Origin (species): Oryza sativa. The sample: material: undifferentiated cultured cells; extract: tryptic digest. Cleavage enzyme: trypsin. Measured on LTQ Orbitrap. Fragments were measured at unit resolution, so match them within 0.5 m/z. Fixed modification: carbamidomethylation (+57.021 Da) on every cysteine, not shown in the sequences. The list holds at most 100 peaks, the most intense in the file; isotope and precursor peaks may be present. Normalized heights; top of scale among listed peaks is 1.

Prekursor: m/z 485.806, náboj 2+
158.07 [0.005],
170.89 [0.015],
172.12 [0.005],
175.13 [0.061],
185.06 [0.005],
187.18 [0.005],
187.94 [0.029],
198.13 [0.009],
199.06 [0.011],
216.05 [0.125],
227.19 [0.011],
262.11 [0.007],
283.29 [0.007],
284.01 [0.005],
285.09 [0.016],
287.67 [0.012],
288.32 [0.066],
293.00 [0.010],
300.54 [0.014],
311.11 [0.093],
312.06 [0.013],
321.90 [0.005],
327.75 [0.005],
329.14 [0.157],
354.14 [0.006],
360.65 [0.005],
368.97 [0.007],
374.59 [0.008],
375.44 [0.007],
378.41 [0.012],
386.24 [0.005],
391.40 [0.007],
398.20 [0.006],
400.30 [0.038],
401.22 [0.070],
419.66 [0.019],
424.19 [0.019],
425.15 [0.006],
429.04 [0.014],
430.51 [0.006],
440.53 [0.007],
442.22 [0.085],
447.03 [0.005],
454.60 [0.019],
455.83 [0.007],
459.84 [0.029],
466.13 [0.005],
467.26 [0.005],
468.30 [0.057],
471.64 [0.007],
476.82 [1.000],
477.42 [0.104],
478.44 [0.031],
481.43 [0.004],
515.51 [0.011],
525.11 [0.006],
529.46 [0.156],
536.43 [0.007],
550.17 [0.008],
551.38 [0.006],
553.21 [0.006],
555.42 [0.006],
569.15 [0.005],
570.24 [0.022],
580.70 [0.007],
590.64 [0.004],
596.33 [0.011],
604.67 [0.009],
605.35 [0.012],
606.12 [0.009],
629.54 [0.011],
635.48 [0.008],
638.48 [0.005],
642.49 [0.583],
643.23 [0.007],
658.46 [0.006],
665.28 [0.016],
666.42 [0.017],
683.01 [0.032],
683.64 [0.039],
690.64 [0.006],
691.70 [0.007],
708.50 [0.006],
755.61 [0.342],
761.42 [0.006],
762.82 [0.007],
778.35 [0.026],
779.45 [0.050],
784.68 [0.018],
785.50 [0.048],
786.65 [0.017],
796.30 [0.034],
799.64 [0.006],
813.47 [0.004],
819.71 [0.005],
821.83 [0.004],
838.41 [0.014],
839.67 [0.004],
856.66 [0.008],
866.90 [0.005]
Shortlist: {"NTILQILR": "99%"}
Formula: C43H79N13O12 | Calculated mass: 969.5971 Da | Matched intensity: 74% | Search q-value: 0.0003 | Organism: Oryza sativa | Stretches of unproven order: N1-T2
Identified fragments:
mz,ion
175.13,y1
187.94,a2
216.05,b2
288.32,y2
311.11,b3-18
329.14,b3
401.22,y3
442.22,b4
476.82,precursor-18^2
529.46,y4
570.24,b5
642.49,y5
755.61,y6
778.35,b7-18
779.45,b7-17
796.30,b7